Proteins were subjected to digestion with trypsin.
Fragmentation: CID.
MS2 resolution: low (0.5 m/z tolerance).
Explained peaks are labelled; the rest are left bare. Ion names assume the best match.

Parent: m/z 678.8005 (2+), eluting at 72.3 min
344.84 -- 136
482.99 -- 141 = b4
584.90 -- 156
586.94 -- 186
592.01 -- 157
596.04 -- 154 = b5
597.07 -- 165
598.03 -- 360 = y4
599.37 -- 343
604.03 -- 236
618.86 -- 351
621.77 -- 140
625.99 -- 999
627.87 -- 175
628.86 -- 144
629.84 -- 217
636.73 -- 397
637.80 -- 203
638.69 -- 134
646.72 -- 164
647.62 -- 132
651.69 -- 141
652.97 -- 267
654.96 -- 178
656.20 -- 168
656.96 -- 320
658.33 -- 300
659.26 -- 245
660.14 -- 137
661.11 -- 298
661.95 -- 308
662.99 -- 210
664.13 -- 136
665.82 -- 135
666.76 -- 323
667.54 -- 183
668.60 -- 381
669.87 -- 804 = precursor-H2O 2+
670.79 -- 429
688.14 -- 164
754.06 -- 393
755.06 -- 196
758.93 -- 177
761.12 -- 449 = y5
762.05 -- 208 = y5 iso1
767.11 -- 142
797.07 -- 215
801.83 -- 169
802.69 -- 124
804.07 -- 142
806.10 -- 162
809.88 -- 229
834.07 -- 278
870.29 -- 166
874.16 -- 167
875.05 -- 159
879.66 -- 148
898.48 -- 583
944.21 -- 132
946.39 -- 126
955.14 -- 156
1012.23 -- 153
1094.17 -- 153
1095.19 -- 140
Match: DM(+15.99)GYLYFFER
Estimated probability: 90%
Lower-ranked matches: none close
Molecular formula: C64H85N13O18S
Cleavages seen: 3 of 9
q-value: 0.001
Order not shown by the fragments: D1-Y4, F7-R10